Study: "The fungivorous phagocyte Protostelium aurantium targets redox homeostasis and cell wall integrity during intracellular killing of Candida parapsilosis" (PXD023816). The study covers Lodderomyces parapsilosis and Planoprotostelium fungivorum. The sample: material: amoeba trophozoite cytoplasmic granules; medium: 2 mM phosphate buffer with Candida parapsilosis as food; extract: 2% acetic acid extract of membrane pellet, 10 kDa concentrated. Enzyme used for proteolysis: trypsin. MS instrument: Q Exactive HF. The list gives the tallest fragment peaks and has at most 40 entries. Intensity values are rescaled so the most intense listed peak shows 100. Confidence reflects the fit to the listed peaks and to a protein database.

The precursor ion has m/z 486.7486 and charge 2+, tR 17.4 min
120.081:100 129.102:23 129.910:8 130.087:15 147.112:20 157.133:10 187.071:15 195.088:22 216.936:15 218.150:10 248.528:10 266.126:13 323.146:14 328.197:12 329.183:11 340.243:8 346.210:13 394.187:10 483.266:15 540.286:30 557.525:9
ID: EGFVGHQAK, probability 99%
Formula: C43H65N13O13
Calculated monoisotopic mass: 971.4825 Da
Source protein: Uncharacterized protein (PROFUN_13916, A0A2P6N2V9)
Neutral mass: 971.483 Da
Residues the ladder does not order: E1-G2, F3-V4
Annotated peaks:
120.081 100 imm. F
129.102 23 y_1-H2O
129.910 8 ?
130.087 15 y_1-NH3
147.112 20 y_1
157.133 10 ?
187.071 15 b_2
195.088 22 int GH
216.936 15 ?
218.150 10 y_2
248.528 10 ?
266.126 13 int HQ
323.146 14 int GHQ
328.197 12 y_3-H2O
329.183 11 y_3-NH3
340.243 8 ?
346.210 13 y_3
394.187 10 ?
483.266 15 y_4
540.286 30 y_5
557.525 9 ?